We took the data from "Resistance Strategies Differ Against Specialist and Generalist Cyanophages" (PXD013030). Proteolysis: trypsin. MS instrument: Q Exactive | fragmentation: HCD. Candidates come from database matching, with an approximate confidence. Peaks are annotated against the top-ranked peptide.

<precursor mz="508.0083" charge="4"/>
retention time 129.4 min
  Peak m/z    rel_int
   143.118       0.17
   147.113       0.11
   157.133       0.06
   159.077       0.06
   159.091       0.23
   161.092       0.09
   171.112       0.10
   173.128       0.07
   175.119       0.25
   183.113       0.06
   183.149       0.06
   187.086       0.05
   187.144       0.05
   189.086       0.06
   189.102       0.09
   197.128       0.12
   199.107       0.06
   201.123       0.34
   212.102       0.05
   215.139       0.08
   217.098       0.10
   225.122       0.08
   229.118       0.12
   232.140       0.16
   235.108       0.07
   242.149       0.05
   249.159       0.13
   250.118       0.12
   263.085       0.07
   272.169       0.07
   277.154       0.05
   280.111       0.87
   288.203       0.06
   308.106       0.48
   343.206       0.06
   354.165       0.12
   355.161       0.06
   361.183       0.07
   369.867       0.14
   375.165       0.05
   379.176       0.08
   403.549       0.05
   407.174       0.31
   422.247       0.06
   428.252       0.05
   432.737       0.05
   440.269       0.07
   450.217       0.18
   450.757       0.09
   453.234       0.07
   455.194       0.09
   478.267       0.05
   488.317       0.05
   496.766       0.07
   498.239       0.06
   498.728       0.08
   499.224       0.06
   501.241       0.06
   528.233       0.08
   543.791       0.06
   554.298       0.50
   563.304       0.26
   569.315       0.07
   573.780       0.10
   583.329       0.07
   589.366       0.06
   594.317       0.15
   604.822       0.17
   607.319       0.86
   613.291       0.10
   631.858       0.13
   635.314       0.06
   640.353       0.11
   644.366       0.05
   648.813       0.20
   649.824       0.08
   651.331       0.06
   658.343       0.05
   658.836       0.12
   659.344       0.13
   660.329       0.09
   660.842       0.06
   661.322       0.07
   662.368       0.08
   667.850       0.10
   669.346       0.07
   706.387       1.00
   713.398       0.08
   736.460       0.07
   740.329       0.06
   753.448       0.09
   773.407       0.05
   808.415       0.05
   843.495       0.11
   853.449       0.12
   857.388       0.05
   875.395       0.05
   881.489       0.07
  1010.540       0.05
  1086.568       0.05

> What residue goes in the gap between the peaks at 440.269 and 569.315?
Gap of 129.046 observed, consistent with residue mass 129.043 for glutamate (E).

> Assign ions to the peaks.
[(175.119, "y1 +R"), (440.269, "y3 +HK"), (569.315, "y4 +E"), (640.353, "y5 +A"), (881.489, "y7 +QL"), (1010.540, "y8 +E"), (554.298, "y9(2+) +P"), (369.867, "y9(3+)"), (604.822, "y10(2+) +T"), (403.549, "y10(3+)"), (669.346, "y11(2+) +E"), (277.154, "b2 +IY"), (432.737, "y7-NH3(2+)"), (496.766, "y8-H2O(2+)"), (660.329, "y11-H2O(2+)"), (249.159, "a2"), (159.091, "imm(W)")]

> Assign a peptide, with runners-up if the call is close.
IYGTAWETPEQLAEHKR (99%)

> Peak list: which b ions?
b2.